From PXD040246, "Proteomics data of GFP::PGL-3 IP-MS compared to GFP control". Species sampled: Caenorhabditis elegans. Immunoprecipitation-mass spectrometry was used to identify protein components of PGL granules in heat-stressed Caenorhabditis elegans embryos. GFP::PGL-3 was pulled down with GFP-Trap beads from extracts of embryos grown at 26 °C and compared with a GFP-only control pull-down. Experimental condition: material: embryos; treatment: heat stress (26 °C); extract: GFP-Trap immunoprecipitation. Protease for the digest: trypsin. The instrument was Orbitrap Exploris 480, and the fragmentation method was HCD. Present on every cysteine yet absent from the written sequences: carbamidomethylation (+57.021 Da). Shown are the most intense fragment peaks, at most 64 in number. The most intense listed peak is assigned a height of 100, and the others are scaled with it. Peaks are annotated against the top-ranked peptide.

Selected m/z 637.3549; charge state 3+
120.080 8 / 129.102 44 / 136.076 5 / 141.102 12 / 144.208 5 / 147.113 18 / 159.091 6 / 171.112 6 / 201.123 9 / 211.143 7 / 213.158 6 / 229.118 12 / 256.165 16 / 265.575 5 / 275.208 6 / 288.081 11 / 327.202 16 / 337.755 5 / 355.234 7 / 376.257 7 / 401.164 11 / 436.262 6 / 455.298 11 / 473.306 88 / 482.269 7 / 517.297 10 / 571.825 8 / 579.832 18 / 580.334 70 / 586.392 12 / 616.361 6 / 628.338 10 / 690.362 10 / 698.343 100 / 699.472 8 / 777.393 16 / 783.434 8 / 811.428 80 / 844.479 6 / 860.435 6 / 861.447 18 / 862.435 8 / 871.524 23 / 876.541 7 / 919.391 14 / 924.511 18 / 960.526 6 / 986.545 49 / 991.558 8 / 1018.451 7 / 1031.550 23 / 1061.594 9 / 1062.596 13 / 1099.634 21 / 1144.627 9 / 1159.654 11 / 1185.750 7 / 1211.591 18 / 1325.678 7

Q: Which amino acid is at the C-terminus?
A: Lysine, K.

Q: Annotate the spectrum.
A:
147.11 y1+
275.21 y2+
376.26 y3+
473.31 y4+
586.39 y5+
699.47 y6+
871.52 y8+
436.26 y8++
986.55 y9+
1099.63 y10+
482.27 b4+
698.34 b6+
811.43 b7+
924.51 b8+
1211.59 b11+
129.10 y1-H2O+
455.30 y4-H2O+
783.43 a7+
201.12 LD-CO internal
211.14 PL internal
229.12 LD internal
288.08 DGD internal
327.20 PTK internal
401.16 LDGD internal

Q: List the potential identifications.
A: RPLDSEILDGDLIPTKK, very high

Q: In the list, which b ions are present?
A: b4, b6, b7, b8 and b11.

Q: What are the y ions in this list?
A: y1, y2, y3, y4, y5, y6, y8, y9 and y10.